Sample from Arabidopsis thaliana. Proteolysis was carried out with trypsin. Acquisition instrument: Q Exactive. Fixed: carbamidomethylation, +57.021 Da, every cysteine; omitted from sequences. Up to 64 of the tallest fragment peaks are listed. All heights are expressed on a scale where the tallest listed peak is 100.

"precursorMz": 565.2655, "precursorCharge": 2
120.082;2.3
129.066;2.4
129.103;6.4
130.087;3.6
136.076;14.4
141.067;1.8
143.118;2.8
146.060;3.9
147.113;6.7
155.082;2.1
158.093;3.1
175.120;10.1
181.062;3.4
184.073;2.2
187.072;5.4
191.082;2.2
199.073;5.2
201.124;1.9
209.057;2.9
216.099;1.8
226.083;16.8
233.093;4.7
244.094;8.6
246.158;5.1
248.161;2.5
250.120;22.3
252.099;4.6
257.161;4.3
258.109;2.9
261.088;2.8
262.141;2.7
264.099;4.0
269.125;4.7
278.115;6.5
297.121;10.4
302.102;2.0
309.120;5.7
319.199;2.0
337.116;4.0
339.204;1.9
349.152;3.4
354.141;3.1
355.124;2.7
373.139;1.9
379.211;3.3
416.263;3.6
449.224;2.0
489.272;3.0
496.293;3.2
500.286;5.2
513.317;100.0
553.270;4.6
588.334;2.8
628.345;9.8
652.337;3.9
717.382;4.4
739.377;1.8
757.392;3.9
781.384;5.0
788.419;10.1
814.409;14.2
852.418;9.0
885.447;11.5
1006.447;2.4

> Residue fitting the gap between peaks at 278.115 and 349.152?
It works out to 71.037, which fits alanine (A) (residue mass 71.037).

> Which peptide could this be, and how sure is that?
NYAEVSM(ox)ATK (99%)

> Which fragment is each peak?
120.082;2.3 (n/a)
129.066;2.4 (n/a)
129.103;6.4 (y1-H2O)
130.087;3.6 (y1-NH3)
136.076;14.4 (imm. Y)
141.067;1.8 (n/a)
143.118;2.8 (n/a)
146.060;3.9 (n/a)
147.113;6.7 (y1)
155.082;2.1 (n/a)
158.093;3.1 (n/a)
175.120;10.1 (n/a)
181.062;3.4 (n/a)
184.073;2.2 (n/a)
187.072;5.4 (n/a)
191.082;2.2 (n/a)
199.073;5.2 (n/a)
201.124;1.9 (n/a)
209.057;2.9 (n/a)
216.099;1.8 (n/a)
226.083;16.8 (n/a)
233.093;4.7 (n/a)
244.094;8.6 (n/a)
246.158;5.1 (n/a)
248.161;2.5 (y2)
250.120;22.3 (a2)
252.099;4.6 (n/a)
257.161;4.3 (n/a)
258.109;2.9 (n/a)
261.088;2.8 (b2-NH3)
262.141;2.7 (n/a)
264.099;4.0 (n/a)
269.125;4.7 (n/a)
278.115;6.5 (b2)
297.121;10.4 (n/a)
302.102;2.0 (n/a)
309.120;5.7 (n/a)
319.199;2.0 (y3)
337.116;4.0 (n/a)
339.204;1.9 (n/a)
349.152;3.4 (b3)
354.141;3.1 (n/a)
355.124;2.7 (n/a)
373.139;1.9 (n/a)
379.211;3.3 (n/a)
416.263;3.6 (n/a)
449.224;2.0 (n/a)
489.272;3.0 (y5-CH4SO)
496.293;3.2 (n/a)
500.286;5.2 (n/a)
513.317;100.0 (n/a)
553.270;4.6 (y5)
588.334;2.8 (y6-CH4SO)
628.345;9.8 (n/a)
652.337;3.9 (y6)
717.382;4.4 (y7-CH4SO)
739.377;1.8 (n/a)
757.392;3.9 (n/a)
781.384;5.0 (y7)
788.419;10.1 (y8-CH4SO)
814.409;14.2 (n/a)
852.418;9.0 (y8)
885.447;11.5 (n/a)
1006.447;2.4 (n/a)